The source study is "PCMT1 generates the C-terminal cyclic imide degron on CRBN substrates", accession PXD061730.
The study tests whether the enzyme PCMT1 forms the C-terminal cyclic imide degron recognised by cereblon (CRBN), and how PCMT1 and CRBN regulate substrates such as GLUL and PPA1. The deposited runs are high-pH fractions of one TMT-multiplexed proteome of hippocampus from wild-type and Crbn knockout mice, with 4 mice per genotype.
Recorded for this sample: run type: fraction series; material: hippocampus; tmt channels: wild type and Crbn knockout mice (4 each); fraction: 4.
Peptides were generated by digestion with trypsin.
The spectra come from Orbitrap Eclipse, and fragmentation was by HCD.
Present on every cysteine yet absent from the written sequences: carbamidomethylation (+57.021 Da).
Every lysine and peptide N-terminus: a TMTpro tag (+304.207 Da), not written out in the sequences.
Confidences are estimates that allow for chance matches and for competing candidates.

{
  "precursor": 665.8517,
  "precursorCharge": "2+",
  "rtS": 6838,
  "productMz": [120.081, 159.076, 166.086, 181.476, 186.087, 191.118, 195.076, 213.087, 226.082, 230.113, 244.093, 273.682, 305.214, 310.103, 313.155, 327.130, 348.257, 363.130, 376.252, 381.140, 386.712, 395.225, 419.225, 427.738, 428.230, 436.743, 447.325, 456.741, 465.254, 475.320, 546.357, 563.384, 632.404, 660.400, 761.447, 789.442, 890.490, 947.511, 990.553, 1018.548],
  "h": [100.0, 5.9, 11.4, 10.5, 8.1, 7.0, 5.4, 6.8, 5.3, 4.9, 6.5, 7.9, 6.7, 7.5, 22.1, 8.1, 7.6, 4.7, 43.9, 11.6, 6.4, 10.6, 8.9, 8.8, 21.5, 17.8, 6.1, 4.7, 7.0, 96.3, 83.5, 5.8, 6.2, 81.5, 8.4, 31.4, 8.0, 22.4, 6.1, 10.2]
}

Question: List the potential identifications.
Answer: AVANETGAFF
Match probability: 0.99

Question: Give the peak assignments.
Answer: 166.086 is y1 +F; 313.155 is y2 +F; 376.252 is b1 +A; 475.320 is b2 +V; 546.357 is b3 +A; 660.400 is b4 +N; 789.442 is b5 +E; 890.490 is b6 +T; 947.511 is b7 +G; 1018.548 is b8 +A; 348.257 is a1; 447.325 is a2; 632.404 is a4; 761.447 is a5; 990.553 is a8; 159.076 is internal-TG; 186.087 is internal-AN; 226.082 is internal-NE-18; 230.113 is internal-TGA; 244.093 is internal-NE; 120.081 is Imm-F; 305.214 is tag ion